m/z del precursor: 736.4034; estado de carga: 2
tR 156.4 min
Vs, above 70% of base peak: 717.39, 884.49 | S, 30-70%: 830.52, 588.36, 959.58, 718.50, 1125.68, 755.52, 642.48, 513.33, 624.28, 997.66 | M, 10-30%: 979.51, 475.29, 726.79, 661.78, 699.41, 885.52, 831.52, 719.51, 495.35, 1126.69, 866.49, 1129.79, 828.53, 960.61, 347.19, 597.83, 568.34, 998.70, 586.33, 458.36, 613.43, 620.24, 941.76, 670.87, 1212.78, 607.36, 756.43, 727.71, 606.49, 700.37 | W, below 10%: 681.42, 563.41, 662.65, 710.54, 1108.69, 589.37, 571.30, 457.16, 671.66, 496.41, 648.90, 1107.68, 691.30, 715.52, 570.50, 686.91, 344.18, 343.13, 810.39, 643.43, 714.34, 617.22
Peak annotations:
- 347.19: y3
- 475.29: y4
- 588.36: y5
- 717.39: y6
- 830.52: y7
- 959.58: y8
- 1129.79: y10
- 343.13: b3
- 513.33: b5
- 642.48: b6
- 755.52: b7
- 884.49: b8
- 997.66: b9
- 1125.68: b10
- 1212.78: b11
- 570.50: y5-H2O
- 699.41: y6-H2O
- 495.35: b5-H2O
- 866.49: b8-H2O
- 979.51: b9-H2O
- 1107.68: b10-H2O
- 1108.69: b10-NH3
- 589.37: y5 13C
- 643.43: b6 13C
- 718.50: y6 13C
- 756.43: b7 13C
- 831.52: y7 13C
- 885.52: b8 13C
- 960.61: y8 13C
- 998.70: b9 13C
- 1126.69: b10 13C
Potential peptides: {"TIQGLEIELQSQL": 0.50, "TLQGLEIELQSQL": 0.50}
These differ only by I and L, which have the same mass.

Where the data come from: Sample from Sus scrofa domesticus. Sample details: material: decellularized breast fatty tissue extracellular matrix. enzyme=trypsin. Data acquired on LTQ Orbitrap Elite. Expect fragment mass errors of up to 0.5 m/z.